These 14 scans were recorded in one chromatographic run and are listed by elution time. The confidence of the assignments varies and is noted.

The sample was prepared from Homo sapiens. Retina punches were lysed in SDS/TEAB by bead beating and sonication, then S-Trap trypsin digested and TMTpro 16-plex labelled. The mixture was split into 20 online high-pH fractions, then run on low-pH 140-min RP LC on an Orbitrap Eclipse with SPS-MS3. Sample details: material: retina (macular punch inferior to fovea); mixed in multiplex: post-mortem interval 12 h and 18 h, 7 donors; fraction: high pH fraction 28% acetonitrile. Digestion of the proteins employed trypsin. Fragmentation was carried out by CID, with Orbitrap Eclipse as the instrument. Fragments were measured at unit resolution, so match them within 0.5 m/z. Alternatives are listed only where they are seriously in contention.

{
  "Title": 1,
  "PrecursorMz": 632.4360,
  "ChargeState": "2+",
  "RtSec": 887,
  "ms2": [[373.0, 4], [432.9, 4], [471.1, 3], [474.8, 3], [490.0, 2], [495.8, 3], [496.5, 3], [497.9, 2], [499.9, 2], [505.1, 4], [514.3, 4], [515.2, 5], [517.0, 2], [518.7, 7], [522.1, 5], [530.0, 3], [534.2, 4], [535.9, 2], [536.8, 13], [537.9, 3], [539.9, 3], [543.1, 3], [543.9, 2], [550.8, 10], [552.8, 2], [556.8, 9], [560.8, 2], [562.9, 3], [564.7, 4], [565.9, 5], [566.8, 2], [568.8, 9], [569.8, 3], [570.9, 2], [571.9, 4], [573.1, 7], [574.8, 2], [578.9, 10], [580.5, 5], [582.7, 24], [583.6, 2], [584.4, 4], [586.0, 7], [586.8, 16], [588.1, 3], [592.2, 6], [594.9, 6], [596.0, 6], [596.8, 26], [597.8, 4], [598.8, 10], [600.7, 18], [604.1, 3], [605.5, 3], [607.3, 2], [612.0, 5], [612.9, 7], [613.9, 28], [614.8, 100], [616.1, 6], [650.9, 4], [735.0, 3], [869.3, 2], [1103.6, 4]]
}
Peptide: no confident match
Neutral mass: 1262.857 Da

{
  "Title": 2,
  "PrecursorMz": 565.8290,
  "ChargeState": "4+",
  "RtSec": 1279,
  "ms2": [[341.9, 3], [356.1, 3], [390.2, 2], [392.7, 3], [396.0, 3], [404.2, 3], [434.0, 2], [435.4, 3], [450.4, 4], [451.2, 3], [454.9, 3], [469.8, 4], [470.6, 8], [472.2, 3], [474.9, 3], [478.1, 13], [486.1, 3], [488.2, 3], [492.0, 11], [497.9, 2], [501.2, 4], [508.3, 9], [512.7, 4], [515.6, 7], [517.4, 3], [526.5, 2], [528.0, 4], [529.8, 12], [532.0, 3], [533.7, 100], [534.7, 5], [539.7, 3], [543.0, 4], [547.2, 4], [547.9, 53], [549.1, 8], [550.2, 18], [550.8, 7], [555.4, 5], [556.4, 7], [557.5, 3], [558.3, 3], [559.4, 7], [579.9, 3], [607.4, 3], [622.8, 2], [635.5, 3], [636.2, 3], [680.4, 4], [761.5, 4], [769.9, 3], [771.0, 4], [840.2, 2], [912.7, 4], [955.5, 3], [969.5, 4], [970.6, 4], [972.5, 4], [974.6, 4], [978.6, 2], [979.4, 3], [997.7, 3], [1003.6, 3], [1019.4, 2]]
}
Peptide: not identified
Neutral mass: 2259.287 Da

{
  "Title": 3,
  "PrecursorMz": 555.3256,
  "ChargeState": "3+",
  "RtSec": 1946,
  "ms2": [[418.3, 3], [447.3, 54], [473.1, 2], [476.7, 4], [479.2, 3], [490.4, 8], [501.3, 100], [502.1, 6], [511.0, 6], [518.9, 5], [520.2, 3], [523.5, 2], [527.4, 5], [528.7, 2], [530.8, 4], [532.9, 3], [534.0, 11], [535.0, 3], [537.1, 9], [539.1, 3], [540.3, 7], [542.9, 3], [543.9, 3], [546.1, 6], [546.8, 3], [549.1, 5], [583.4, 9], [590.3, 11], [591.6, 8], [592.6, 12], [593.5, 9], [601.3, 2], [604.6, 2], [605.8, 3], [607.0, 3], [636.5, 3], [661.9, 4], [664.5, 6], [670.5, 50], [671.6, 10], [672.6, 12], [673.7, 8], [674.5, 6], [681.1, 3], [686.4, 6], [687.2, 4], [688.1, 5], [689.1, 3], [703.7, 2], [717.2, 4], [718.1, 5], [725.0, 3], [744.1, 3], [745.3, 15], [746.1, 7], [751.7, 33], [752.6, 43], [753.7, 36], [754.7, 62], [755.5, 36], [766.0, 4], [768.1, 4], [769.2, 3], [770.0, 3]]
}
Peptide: no peptide assigned
Neutral mass: 1662.955 Da

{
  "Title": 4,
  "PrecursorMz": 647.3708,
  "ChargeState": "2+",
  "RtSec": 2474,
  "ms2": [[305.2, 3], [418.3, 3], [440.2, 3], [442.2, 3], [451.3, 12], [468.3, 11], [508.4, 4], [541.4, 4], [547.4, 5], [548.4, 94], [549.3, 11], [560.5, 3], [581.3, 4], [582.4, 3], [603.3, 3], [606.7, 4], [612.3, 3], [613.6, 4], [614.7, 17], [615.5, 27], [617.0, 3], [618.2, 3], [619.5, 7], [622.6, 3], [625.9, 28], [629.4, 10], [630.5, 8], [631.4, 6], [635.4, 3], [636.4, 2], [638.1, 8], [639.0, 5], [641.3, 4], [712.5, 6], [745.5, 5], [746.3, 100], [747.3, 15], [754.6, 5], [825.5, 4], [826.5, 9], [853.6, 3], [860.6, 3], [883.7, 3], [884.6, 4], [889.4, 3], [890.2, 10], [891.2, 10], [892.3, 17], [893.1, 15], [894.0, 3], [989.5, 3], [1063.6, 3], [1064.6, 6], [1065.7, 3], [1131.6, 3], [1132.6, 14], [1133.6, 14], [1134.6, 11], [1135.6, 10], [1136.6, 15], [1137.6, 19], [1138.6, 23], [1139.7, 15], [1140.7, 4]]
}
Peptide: not identified
Neutral mass: 1292.727 Da

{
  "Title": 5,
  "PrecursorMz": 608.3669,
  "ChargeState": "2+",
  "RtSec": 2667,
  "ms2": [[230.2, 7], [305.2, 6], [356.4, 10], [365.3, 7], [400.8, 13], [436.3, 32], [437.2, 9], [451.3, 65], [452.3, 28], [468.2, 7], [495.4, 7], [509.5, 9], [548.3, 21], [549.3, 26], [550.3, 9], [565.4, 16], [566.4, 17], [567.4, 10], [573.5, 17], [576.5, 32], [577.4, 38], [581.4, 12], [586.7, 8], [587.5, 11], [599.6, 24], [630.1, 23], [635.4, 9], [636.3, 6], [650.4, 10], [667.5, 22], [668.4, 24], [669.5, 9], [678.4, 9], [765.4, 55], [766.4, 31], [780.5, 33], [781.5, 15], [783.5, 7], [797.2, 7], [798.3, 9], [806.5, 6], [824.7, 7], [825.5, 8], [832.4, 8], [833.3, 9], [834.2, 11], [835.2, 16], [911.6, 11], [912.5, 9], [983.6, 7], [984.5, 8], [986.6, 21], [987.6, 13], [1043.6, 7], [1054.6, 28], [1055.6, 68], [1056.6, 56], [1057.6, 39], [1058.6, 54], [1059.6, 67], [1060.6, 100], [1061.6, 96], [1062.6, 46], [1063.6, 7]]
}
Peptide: unknown
Neutral mass: 1214.719 Da

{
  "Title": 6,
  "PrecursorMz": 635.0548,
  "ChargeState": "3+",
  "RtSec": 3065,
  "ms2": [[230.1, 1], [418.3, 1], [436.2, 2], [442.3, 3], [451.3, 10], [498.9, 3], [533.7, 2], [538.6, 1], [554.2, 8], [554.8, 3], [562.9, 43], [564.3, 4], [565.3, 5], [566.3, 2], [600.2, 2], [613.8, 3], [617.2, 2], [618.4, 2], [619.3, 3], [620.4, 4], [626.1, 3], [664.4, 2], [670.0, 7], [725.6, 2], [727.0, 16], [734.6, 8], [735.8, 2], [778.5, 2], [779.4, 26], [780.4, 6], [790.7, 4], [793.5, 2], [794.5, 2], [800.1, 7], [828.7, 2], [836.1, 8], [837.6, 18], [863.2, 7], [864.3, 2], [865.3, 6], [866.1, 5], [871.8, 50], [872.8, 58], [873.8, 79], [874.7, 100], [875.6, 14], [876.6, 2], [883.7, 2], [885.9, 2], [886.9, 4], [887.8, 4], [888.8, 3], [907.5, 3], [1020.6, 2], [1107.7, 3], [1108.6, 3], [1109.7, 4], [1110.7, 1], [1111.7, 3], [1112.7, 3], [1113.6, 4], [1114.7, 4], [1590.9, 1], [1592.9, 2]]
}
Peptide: (+304.21)-MEVDQLK(+304.21)K(+304.21) (99%)
Modifications: a TMTpro tag on the N-terminus, a TMTpro tag on K7 and a TMTpro tag on K8; Bond coverage: 7 of 7; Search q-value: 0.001; Neutral mass: 1902.143 Da; Order taken from the database: none
Identified fragments: y1 451.3, y2 883.7, y2²⁺ 442.3, y3²⁺ 498.9, y4²⁺ 562.9, y5²⁺ 620.4, y6²⁺ 670.0, y7²⁺ 734.6, b1 436.2, b2 565.3, b3 664.4, b4 779.4, b5 907.5, b6 1020.6, b7²⁺ 727.0, y4-NH3 1107.7, y4-H2O²⁺ or y4-NH3²⁺ 554.2, b2 13C 566.3, b4 13C 780.4

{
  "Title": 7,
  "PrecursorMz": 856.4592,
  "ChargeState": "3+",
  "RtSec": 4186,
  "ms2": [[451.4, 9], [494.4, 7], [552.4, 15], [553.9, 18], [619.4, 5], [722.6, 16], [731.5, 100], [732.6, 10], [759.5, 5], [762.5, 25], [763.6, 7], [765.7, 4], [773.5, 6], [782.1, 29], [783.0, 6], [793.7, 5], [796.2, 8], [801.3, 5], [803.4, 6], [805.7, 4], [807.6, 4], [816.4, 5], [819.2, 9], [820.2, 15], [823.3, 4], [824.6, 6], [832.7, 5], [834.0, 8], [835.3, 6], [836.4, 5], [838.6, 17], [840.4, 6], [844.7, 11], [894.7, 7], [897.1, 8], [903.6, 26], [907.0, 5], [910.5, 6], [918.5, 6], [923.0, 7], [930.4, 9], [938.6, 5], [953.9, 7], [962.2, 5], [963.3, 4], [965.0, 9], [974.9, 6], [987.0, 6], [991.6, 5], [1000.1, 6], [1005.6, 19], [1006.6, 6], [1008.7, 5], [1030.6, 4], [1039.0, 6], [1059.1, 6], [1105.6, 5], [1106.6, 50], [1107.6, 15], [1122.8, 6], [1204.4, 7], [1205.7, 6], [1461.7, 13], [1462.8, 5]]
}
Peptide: (+304.21)-SVQLSWTPGDDNNSPITK(+304.21) (99%)
Modifications: a TMTpro tag on the N-terminus and a TMTpro tag on K18; Bond coverage: 8 of 17; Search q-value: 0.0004; Neutral mass: 2566.356 Da; Order taken from the database: S1-V2, S5-W6, P8-S14, P15-I16
Identified fragments: y1 451.4, y2 552.4, y4 762.5, y11 1461.7, y11²⁺ 731.5, y12²⁺ 782.1, y14²⁺ 918.5, y16²⁺ 1039.0, b3 619.4, b6 1005.6, b7 1106.6, b7²⁺ 553.9, b14²⁺ 903.6, b16²⁺ 1008.7, b17²⁺ 1059.1, y11-H2O²⁺ 722.6, y4 13C 763.6, b6 13C 1006.6, b7 13C 1107.6, y11 13C 1462.8

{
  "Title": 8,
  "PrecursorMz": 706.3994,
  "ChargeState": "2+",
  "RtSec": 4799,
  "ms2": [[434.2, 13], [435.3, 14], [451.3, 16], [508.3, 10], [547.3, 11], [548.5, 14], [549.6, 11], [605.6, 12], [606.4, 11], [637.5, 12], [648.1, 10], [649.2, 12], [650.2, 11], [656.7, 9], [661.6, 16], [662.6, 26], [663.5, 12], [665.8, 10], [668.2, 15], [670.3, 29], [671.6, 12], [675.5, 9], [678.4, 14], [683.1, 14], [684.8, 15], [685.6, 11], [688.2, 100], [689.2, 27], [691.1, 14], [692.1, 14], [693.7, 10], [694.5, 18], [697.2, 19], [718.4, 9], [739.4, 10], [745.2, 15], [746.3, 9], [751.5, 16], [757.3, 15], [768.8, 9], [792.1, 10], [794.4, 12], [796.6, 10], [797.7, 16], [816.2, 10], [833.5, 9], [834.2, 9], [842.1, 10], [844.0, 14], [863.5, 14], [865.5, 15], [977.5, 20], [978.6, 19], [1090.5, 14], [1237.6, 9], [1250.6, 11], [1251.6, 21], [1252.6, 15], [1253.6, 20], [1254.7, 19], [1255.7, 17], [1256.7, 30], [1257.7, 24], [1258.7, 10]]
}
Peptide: (+304.21)-ELFGPELFR (90%)
Modifications: a TMTpro tag on the N-terminus; Bond coverage: 5 of 8; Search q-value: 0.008; Neutral mass: 1410.784 Da; Order taken from the database: P5-E6, L7-R9
Identified fragments: y3 435.3, y6 718.4, y7 865.5, y8 978.6, b1 434.2, b3 694.5, b4 751.5, b6 977.5, b2 or y4-NH3 547.3

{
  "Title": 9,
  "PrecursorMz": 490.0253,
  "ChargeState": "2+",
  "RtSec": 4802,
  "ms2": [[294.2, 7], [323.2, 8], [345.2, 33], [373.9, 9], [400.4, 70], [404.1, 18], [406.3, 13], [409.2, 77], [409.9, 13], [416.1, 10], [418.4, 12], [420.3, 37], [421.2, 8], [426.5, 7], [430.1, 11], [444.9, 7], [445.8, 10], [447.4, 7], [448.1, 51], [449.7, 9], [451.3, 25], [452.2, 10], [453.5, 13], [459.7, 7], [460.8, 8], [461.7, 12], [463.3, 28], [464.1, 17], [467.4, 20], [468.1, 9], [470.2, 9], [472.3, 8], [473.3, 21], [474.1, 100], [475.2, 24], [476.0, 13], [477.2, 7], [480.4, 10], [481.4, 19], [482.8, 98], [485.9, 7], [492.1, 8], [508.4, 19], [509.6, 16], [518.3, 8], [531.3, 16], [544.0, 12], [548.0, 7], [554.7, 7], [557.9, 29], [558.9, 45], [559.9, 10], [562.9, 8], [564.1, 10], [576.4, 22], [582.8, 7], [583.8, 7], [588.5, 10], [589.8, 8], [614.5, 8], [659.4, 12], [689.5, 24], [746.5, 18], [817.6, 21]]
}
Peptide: no peptide assigned
Neutral mass: 978.036 Da

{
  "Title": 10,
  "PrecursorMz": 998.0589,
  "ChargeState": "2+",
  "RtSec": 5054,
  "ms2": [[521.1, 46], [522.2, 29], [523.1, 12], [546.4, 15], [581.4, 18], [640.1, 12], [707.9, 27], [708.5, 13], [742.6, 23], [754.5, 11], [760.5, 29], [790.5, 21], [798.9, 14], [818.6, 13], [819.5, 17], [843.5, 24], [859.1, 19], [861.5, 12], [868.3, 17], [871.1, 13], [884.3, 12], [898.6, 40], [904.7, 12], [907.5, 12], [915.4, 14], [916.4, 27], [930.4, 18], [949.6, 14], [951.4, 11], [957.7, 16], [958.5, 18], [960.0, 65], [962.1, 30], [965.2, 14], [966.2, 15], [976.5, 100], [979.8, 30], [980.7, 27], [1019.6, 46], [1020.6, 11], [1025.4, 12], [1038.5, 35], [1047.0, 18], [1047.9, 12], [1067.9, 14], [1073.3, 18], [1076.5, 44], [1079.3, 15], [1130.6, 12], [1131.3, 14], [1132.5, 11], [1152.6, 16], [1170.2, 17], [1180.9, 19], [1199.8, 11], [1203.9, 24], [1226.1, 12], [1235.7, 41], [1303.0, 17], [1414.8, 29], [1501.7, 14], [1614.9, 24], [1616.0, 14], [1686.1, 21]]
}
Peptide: no peptide assigned
Neutral mass: 1994.103 Da

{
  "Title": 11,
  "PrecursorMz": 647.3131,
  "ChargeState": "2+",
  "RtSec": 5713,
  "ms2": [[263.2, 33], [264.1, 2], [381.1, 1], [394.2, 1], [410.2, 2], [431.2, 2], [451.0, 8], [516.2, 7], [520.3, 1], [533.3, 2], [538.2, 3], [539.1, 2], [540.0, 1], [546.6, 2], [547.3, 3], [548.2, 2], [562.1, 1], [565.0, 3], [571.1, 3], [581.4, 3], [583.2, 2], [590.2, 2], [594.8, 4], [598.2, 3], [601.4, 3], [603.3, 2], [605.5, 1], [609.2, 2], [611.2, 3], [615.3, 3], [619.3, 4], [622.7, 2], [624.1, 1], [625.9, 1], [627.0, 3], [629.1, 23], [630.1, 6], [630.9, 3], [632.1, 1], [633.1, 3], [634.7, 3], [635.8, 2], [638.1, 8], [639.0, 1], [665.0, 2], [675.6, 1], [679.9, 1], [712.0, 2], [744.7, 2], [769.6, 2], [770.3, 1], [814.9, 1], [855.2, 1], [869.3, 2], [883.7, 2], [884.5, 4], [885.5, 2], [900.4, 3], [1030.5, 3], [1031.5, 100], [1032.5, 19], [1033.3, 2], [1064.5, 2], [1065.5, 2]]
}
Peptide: unidentified
Neutral mass: 1292.612 Da

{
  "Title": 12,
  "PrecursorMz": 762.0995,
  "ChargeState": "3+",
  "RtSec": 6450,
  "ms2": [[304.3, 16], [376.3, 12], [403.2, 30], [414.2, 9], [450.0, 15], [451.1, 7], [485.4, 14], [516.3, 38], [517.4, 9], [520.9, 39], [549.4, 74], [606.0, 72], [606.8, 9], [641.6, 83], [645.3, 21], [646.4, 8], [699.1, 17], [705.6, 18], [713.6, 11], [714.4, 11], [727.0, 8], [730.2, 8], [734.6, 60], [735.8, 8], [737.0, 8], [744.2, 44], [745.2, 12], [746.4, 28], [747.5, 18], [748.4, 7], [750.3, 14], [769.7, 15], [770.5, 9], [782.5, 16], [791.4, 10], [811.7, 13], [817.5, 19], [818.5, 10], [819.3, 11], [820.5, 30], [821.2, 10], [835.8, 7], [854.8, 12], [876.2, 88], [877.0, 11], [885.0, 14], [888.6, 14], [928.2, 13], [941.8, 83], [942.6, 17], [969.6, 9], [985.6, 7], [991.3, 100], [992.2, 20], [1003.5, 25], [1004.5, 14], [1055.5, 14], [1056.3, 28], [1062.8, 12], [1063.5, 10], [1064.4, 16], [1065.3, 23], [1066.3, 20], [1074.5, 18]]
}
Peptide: (+304.21)-APGALLAAAGLADAATEIVER (90%)
Modifications: a TMTpro tag on the N-terminus; Bond coverage: 14 of 20; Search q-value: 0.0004; Neutral mass: 2283.277 Da; Order taken from the database: P2-L5, L6-A8, E20-R21
Identified fragments: y2 304.3, y3 403.2, y4 516.3, y5 645.3, y6 746.4, y7 817.5, y8 888.6, y9 1003.5, y10 1074.5, b1 376.3, b5 714.4, b8 969.6, b9²⁺ 520.9, b10²⁺ 549.4, b11²⁺ 606.0, b12²⁺ 641.6, b13²⁺ 699.1, b14²⁺ 734.6, b16²⁺ 820.5, b17²⁺ 885.0, b18²⁺ 941.8, b19²⁺ 991.3, y9-H2O 985.6, b17-H2O²⁺ 876.2, y4 13C 517.4, y5 13C 646.4, y7 13C 818.5, y9 13C 1004.5

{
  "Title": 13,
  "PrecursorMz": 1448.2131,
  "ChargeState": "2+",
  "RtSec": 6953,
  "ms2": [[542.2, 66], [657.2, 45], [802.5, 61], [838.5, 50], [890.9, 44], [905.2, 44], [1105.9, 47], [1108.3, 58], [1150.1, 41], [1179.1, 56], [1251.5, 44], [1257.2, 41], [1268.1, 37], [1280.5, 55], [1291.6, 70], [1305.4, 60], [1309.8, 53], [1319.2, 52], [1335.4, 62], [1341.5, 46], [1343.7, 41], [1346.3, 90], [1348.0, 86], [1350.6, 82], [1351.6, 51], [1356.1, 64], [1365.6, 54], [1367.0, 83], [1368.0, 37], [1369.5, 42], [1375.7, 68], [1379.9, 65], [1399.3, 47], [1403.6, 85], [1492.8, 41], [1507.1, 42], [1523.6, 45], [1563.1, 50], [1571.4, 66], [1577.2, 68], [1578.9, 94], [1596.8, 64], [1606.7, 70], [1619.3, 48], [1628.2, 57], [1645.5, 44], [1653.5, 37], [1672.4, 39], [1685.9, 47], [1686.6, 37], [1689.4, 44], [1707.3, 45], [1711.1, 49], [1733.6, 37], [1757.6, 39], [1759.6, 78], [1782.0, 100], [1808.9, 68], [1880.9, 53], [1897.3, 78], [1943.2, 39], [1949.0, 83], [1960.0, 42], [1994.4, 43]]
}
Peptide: no confident match
Neutral mass: 2894.412 Da

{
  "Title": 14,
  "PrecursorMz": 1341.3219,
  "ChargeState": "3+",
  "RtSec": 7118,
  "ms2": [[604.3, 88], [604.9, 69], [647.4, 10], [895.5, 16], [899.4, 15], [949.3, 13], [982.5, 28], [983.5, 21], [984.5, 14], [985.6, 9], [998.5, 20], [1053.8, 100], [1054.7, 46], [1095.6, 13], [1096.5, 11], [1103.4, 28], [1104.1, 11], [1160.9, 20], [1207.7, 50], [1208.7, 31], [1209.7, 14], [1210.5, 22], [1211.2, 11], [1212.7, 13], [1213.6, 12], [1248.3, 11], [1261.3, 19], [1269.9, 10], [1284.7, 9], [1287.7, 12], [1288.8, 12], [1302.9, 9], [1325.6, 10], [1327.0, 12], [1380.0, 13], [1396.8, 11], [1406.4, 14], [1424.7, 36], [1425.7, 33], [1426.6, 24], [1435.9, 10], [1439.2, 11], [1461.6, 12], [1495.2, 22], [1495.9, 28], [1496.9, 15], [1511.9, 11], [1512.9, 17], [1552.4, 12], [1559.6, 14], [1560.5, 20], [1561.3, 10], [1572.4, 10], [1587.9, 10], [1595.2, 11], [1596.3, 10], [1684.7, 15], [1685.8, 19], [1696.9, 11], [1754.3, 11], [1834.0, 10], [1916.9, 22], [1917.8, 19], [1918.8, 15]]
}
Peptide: (+42.01)-M(+15.99)DGVAEFSEYVSETVDVPSPFDLLEPPTSGGFLK(+304.21) (60%) or something unlisted (40%)
Neutral mass: 4020.944 Da
Identified fragments: y9 1207.7, y9²⁺ 604.3, y17²⁺ 1053.8, y18²⁺ 1103.4, y19²⁺ 1160.9, y20²⁺ 1210.5, y22²⁺ 1325.6, b8 895.5, b17 1916.9, b15-H2O 1684.7, b18-H2O²⁺ 998.5, y9 13C 1208.7, b17 13C 1917.8